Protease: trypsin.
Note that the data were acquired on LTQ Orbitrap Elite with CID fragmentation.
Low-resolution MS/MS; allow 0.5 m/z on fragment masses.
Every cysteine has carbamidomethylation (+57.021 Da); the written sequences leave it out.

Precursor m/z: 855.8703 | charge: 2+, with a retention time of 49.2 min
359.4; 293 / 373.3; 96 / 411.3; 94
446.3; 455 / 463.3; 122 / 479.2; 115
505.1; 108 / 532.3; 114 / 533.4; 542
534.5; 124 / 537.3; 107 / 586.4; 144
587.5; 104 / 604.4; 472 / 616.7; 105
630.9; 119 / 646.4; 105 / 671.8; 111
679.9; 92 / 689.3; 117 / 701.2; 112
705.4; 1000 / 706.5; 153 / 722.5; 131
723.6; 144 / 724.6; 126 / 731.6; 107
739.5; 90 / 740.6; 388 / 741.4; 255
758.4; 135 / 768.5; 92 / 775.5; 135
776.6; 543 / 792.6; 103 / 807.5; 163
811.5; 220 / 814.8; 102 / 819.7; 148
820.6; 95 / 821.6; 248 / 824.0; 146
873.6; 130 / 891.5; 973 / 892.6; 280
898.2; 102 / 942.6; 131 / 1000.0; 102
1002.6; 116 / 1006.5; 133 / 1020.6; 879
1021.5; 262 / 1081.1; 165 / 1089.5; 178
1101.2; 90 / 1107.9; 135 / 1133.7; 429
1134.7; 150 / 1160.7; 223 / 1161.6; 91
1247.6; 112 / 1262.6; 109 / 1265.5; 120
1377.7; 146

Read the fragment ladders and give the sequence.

The precursor sits at m/z 855.8703 with charge 2+, so the neutral mass is 1709.726 Da.

For the y series, read from the C-terminus and start from water plus a proton (19.018):
y ion 359.4: +340.4 = a gap of unknown composition
y ion 446.3: +86.9 = S
y ion 533.4: +87.1 = S
y ion 604.4: +71.0 = A
y ion 705.4: +101.0 = T
y ion 776.6: +71.2 = A
y ion 891.5: +114.9 = D
y ion 1020.6: +129.1 = E
y ion 1133.7: +113.1 = L/I
y ion 1262.6: +128.9 = E
y ion 1377.7: +115.1 = perhaps D
Step from the final y ion to the whole peptide (MH+): 333.0 = tentatively F + W, or M(+15.99) + W, order unknown

For the b series, read from the N-terminus and start from a proton (1.007):
b ion 1006.5: +1005.5 = a gap of unknown composition
b ion 1265.5: +259.0 = tentatively C(+57.02) + V, or K/Q + M, order unknown

Partial sequence: {333.0}{115.1}ELEDATASS{340.4}. Read L as L or I.

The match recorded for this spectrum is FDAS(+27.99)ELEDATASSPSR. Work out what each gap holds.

333.0 Da is FDA, whose residues add up to 333.132.
115.1 Da is S(+27.99), whose residues add up to 115.027.
340.4 Da is PSR, whose residues add up to 340.186.
The whole peptide comes to 1709.738 Da, against 1709.726 measured.

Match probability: 85%
Fragment ions: y7 = 705.4, y9 = 891.5, y10 = 1020.6, y8 = 776.6, y5 = 533.4, y6 = 604.4, y4 = 446.3, y11 = 1133.7, y3 = 359.4, y9 isotope = 892.6, y10 isotope = 1021.5, b10-H2O = 1089.5, y7 isotope = 706.5, y11 isotope = 1134.7, y13 = 1377.7, y6-H2O = 586.4, y8-H2O = 758.4, b9 = 1006.5, y9-H2O = 873.6, y5 isotope = 534.5, b12 = 1265.5, b12-H2O = 1247.6, y12 = 1262.6